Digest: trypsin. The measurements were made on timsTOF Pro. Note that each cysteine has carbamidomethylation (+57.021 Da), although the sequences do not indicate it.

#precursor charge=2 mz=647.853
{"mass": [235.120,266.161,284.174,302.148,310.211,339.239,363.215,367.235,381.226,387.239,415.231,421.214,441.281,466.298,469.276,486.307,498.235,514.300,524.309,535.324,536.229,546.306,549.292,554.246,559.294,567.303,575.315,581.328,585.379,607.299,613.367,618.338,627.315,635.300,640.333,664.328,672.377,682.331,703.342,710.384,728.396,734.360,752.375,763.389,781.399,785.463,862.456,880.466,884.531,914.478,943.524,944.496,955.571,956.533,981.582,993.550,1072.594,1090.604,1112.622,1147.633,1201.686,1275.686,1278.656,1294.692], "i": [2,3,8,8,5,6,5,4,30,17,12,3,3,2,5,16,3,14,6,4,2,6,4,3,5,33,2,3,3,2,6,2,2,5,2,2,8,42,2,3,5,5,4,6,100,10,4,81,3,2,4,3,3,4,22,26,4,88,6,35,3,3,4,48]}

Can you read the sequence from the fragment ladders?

Charge 2+ and m/z 647.853 put the neutral mass of the precursor at 1293.691 Da.

The y ions, taken from the C-terminus, build up from water plus a proton (19.018):
y2 284.174: +265.156 = possibly H + K
y3 381.226: +97.052 = P
y4 567.303: +186.077 = W
y5 682.331: +115.028 = D
y6 781.399: +99.068 = V
y7 880.466: +99.067 = V
y8 993.550: +113.084 = L/I
y9 1090.604: +97.054 = P
y10 1147.633: +57.029 = G
Step from the last y ion to MH+: 147.07 = F

Stepping through the b ions from the N-terminus, beginning from a proton (1.007):
b ion 302.148: +301.141 = an open gap
b ion 415.231: +113.083 = L/I
b ion 514.300: +99.069 = V
b ion 613.367: +99.067 = V
b ion 728.396: +115.029 = D
b ion 914.478: +186.082 = W
End of the b ladder to MH+ - H2O: 362.21 = an open gap

These steps get as far as FGPLVVDWP{265.156}, leaving the gaps open. L stands for leucine or isoleucine, which have the same mass.

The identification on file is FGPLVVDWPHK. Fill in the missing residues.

265.156: HK, 265.154 by calculation
Whole peptide: calculated 1293.687 Da, measured 1293.691.

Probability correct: 99%
Peak annotations:
int PH	235.120
y2-H2O	266.161
y2	284.174
b3	302.148
int PLV	310.211
y3-H2O	363.215
int GPLV	367.235
y3	381.226
a4	387.239
b4	415.231
a5	486.307
int VDWP	498.235
b5	514.300
int PLVVD	524.309
y4-H2O	549.292
y4	567.303
a6	585.379
b6	613.367
y5-H2O	664.328
y5	682.331
b7-H2O	710.384
b7	728.396
y6-H2O	763.389
y6	781.399
y7-H2O	862.456
y7	880.466
b8	914.478
y8	993.550
y9-H2O	1072.594
y9	1090.604
y10	1147.633
prec	1294.692